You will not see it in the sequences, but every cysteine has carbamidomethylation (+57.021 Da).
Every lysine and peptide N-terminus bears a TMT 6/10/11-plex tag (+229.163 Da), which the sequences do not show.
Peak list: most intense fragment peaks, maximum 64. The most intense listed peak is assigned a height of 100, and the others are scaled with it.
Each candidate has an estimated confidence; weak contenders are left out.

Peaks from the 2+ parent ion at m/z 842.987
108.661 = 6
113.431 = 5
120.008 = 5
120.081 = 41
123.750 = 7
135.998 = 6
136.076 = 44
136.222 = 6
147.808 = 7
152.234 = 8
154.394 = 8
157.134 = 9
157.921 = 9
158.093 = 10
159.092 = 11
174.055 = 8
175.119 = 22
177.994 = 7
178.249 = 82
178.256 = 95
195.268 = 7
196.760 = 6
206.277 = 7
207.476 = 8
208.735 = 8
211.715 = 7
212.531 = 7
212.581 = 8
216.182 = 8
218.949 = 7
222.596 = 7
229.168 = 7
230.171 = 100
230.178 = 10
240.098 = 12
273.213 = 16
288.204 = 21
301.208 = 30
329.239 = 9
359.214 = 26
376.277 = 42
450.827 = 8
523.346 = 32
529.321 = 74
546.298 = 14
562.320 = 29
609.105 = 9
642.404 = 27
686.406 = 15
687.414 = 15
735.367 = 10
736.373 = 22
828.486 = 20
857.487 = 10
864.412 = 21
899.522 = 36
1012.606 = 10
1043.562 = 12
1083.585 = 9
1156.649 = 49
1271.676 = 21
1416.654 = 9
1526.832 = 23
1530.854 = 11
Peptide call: ALDLWALQQELR
Confidence in the match: 99%
Competing matches: -
Formula: C74[13C]4H126N19[15N]O21
Monoisotopic mass: 1683.9511 Da
Share of listed intensity explained: 38%
Neutral mass: 1683.959 Da
Termini: one end was not made by the enzyme
Annotated peaks: 158.093 is y(1)-17 | 159.092 is immonium W | 175.119 is y(1) | 230.171 is whole tag | 273.213 is a(1) | 288.204 is y(2) | 301.208 is b(1) | 529.321 is b(3) | 642.404 is b(4) | 828.486 is b(5) | 857.487 is y(7) | 899.522 is b(6) | 1012.606 is b(7) | 1043.562 is y(8) | 1156.649 is y(9) | 1271.676 is y(10)

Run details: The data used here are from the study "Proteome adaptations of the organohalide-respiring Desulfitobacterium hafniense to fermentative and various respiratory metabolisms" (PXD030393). Taxonomy: Desulfitobacterium hafniense DCB-2. Conditions of this sample: strain: DCB-2; material: cells; extract: OFF-Gel peptide fraction; fraction: 01. The proteins underwent trypsin digestion. Spectra from Orbitrap Fusion Lumos, fragmentation method HCD.